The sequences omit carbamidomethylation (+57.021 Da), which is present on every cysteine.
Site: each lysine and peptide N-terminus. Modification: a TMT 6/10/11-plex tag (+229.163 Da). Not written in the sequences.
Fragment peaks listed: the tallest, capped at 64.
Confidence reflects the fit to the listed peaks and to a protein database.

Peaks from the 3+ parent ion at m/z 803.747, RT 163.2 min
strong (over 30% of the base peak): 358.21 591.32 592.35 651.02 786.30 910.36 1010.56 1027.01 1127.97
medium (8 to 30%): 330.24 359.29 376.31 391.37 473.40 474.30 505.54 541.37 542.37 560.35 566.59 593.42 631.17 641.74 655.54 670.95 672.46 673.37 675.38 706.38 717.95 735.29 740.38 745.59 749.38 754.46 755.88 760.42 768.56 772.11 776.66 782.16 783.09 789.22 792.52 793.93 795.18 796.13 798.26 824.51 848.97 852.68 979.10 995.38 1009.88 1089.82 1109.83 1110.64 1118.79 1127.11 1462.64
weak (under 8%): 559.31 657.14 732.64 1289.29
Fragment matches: y3 +SER = 391.37 | y5 +AE = 591.32 | y6 +D = 706.38 | y12 2+ = 651.02 | y19 2+ = 1027.01 | b1 +Q = 358.21 | b4 +PTV = 655.54 | b5 +L = 768.56 | b8 +ILD = 1109.83 | b12 2+ = 760.42 | b14 2+ +AL = 852.68 | b15 2+ +D = 910.36 | a1 = 330.24 | b1 M+1 = 359.29 | y5 M+1 = 592.35 | b8 M+1 = 1110.64
Peptide matches:
  QPTVLILDEATSALDAESER and a sodium ion in place of a proton (+21.982 Da), position not fixed by the fragments: uncertain
Observed mass: 2408.219 Da

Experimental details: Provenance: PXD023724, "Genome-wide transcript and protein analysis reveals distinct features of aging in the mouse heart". Taxon: Mus musculus. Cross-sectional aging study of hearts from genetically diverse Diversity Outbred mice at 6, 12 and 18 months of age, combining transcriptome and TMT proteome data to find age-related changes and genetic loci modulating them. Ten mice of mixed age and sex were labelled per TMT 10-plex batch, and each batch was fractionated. Sample details: strain: Diversity Outbred; material: heart; mixed in run: 10 mice of ages 6, 12 and 18 months, both sexes. The protein sample was treated with trypsin for digestion. Acquisition details: instrument Orbitrap Fusion, fragmentation CID. Fragment m/z values are accurate only to about 0.5.